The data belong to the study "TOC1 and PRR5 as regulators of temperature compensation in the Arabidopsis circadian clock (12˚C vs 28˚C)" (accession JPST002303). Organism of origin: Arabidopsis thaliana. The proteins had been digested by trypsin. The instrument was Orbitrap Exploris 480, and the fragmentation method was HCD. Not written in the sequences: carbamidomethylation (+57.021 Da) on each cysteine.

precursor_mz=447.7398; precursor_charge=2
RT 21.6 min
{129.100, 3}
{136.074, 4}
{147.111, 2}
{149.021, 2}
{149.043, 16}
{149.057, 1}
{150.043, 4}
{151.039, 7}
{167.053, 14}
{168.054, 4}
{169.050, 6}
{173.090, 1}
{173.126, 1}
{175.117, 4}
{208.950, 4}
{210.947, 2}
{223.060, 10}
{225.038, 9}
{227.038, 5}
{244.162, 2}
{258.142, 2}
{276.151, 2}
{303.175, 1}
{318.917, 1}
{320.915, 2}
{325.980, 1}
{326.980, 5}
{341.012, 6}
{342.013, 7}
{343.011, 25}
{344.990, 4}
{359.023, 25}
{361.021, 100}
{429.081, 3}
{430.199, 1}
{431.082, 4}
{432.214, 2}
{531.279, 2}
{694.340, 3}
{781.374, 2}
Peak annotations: 175.117 (y1 +R); 303.175 (y3 +GA); 432.214 (y4 +E); 531.279 (y5 +V); 694.340 (y6 +Y); 781.374 (y7 +S); 173.126 (a2); 136.074 (Y immonium)
ID: LSYVEGAR
Confidence in the match: 0.90
Calculated monoisotopic mass: 893.4607 Da | Matched intensity: 7% | Bond coverage: 6 of 7 | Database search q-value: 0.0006 | Observed mass: 893.465 Da | Order not fixed by the main ion series: G6-A7